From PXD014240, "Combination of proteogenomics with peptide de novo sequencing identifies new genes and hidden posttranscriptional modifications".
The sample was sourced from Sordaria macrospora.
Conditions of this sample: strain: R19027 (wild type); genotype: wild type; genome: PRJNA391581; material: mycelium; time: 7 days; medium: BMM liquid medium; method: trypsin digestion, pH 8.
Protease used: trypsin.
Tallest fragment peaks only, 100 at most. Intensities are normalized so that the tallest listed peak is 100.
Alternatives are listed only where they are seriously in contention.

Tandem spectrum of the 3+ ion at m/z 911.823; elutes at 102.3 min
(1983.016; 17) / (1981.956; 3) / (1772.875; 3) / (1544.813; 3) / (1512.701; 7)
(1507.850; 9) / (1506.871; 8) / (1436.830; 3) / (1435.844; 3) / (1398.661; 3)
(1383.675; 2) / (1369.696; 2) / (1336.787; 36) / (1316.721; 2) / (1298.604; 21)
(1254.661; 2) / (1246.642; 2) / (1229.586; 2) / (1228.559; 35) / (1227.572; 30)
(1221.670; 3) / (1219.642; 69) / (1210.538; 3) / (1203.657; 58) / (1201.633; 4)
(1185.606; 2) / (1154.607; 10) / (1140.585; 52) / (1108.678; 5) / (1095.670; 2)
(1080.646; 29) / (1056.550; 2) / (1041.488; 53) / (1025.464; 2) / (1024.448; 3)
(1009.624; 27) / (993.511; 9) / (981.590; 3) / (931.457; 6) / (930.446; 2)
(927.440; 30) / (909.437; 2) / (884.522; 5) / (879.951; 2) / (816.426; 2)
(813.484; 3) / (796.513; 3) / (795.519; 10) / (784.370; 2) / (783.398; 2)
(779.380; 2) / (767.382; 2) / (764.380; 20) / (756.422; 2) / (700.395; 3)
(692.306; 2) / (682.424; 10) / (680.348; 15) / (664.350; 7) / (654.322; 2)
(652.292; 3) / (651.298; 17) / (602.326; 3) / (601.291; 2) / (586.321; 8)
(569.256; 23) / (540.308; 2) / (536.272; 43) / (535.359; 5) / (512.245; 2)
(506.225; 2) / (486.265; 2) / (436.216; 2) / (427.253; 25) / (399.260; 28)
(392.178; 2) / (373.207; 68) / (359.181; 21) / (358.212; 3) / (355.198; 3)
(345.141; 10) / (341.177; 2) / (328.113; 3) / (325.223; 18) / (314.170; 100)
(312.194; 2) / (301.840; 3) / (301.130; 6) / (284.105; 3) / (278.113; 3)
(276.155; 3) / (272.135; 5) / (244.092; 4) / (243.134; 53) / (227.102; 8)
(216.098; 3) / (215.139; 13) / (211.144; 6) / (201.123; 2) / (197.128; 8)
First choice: LEAIPVKPIFLDVAWNYIDYPEK (99%)
Mods: none | Elemental formula: C133H197N27O35 | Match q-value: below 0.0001 | Protein: Signal recognition particle subunit SRP68 (SMACR_03780, A0A8S8ZIS4) | Protein's organism: Sordaria macrospora | Order not shown by the fragments: L1-E2, P5-F10, E22-K23
Peak identities: y2 +EK (276.155), y3 +P (373.207), y4 +Y (536.272), y5 +D (651.298), y6 +I (764.380), y7 +Y (927.440), y8 +N (1041.488), y9 +W (1227.572), y10 +A (1298.604), y12 +DV (1512.701), b2 +LE (243.134), b3 +A (314.170), b4 +I (427.253), b10 (1108.678), b12 +LD (1336.787), b13 +V (1435.844), y3-H2O (355.198), y7-H2O (909.437), y8-H2O++ (512.245), y9-NH3 (1210.538), y20-H2O++ (1201.633), a2 (215.139), a4 (399.260), internal PV (197.128), internal IP (211.144), internal PE (227.102), internal NY (278.113), internal WN (301.130), internal PVK (325.223), internal PIF (358.212), internal NYID (506.225), internal PVKPI (535.359), internal PIFLD (586.321), internal PVKPIF (682.424)